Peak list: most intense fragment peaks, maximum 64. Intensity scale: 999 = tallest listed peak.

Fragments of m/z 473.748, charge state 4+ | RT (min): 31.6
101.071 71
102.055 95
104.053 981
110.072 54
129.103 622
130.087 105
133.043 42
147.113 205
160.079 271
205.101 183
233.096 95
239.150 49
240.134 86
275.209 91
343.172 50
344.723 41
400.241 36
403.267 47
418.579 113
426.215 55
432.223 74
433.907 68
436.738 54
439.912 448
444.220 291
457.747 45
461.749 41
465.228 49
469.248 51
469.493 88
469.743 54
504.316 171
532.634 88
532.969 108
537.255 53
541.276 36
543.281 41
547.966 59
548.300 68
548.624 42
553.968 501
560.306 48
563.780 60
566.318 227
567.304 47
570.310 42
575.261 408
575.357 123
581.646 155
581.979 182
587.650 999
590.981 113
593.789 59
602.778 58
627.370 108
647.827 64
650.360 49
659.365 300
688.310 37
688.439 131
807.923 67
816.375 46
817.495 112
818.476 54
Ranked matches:
#1 MTARDPM[Oxidation]QKELATQKK (confidence 0.99)
Mods: oxidation on M7; Chemical formula: C78H138N24O26S2; Theoretical neutral mass: 1890.9656 Da; Bond coverage: 9 of 15; Measured neutral mass: 1890.963 Da
Fragment matches: y1 +K = 147.113, y2 +K = 275.209, y3 +Q = 403.267, y4 +T = 504.316, y5 +A = 575.357, y6 +L = 688.439, y6 2+ = 344.723, y11 2+ = 659.365, y11 3+ = 439.912, y14 3+ +ARD = 553.968, y15 3+ +T = 587.650, b2 +MT = 233.096, b5 +ARD = 575.261, b10 2+ = 602.778, y1-H2O = 129.103, y1-NH3 = 130.087, y7-H2O 2+ = 400.241, y11-CH4SO 2+ = 627.370, y11-H2O 2+ = 650.360, a2 = 205.101, precursor-CH4SO 4+ = 457.747, precursor-H2O 4+ = 469.248, precursor-NH3 4+ = 469.493, int. ARD = 343.172, int. TARD = 444.220, Imm-Q = 101.071, Imm-E = 102.055, Imm-M = 104.053, precursor-NH3 4+ M+1 = 469.743

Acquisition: The sample: material: tempeh; extract: SDS lysate, S-Trap tryptic peptides. Digestion of the proteins employed trypsin. Measured on Orbitrap Exploris 480 (HCD).